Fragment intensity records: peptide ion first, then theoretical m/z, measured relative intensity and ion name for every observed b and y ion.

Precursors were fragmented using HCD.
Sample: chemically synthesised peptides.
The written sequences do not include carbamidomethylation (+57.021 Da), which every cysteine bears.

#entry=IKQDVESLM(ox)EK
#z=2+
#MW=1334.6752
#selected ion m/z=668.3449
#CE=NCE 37
m/z	intensité	attribution
147.113	389	y1
242.186	861	b2
276.155	414	y2
312.157	111	y5(2+)
370.245	605	b3
423.191	999	y3
485.272	110	b4
536.275	396	y4
584.340	59	b5
611.803	499	y10(2+)
623.307	771	y5
713.383	28	b6
752.349	528	y6
800.415	135	b7
851.418	367	y7
913.499	30	b8
966.445	568	y8
1094.503	458	y9
1222.598	28	y10

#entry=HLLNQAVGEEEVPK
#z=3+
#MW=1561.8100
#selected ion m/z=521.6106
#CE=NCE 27
m/z	intensité	attribution
147.113	31	y1
239.642	59	b4(2+)
244.166	326	y2
251.150	61	b2
303.672	426	b5(2+)
339.190	300	b6(2+)
343.234	44	y3
364.234	62	b3
388.724	19	b7(2+)
394.195	10	y7(2+)
443.729	77	y8(2+)
472.277	33	y4
478.277	174	b4
601.319	108	y5
606.336	571	b5
660.333	89	b12(2+)
677.373	584	b6
713.383	11	y13(2+)
730.362	78	y6
776.441	74	b7
787.383	999	y7
833.463	15	b8
886.452	401	y8
957.489	56	y9
962.505	18	b9
1220.591	25	b11

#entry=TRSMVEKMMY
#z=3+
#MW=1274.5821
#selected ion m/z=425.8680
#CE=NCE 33
m/z	intensité	attribution
182.081	696	y1
313.122	94	y2
345.188	458	b3
416.721	31	b7(2+)
476.229	999	b4
482.241	410	b8(2+)
547.761	74	b9(2+)
572.257	112	y4
575.297	322	b5
701.300	112	y5
704.340	480	b6
800.368	33	y6
832.435	263	b7
963.475	26	b8

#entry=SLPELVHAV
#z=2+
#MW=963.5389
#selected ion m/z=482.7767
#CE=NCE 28
m/z	intensité	attribution
118.086	9	y1
189.123	40	y2
201.123	93	b2
298.176	2	b3
326.182	127	y3
382.719	999	y7(2+)
425.251	36	y4
427.219	1	b4
439.261	37	y8(2+)
538.335	91	y5
540.303	2	b5
667.377	80	y6
764.430	301	y7

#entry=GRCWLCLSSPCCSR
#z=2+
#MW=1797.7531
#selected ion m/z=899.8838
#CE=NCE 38
m/z	intensité	attribution
175.119	924	y1
214.130	335	b2
422.182	316	y3
679.265	506	y5
853.329	614	y7
966.413	484	y8
1126.444	999	y9
1239.528	686	y10
1425.607	277	y11

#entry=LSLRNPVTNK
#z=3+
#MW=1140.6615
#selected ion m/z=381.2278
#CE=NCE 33
m/z	intensité	attribution
147.113	999	y1
201.123	290	b2
261.156	665	y2
279.666	120	y5(2+)
341.206	95	b6(2+)
362.203	943	y3
461.272	163	y4
470.309	245	b4
514.796	589	y9(2+)
558.325	162	y5
584.352	896	b5
672.367	54	y6
681.404	85	b6

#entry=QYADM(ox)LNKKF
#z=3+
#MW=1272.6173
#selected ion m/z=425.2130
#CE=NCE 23
m/z	intensité	attribution
166.086	73	y1
268.663	9	y4(2+)
292.129	12	b2
294.181	22	y2
325.205	16	y5(2+)
398.723	142	y6(2+)
422.276	11	y3
456.236	319	y7(2+)
491.755	999	y8(2+)
536.319	29	y4
554.776	84	b9(2+)
573.287	123	y9(2+)
649.403	19	y5
796.439	8	y6

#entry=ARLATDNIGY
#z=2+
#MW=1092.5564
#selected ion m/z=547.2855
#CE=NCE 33
m/z	intensité	attribution
182.081	393	y1
228.146	19	b2
239.103	362	y2
257.161	2	b5(2+)
314.674	9	b6(2+)
341.230	12	b3
352.187	13	y3
371.696	31	b7(2+)
412.267	58	b4
428.238	13	b8(2+)
456.749	6	b9(2+)
513.314	47	b5
628.341	309	b6
742.384	999	b7
855.468	206	b8
912.490	200	b9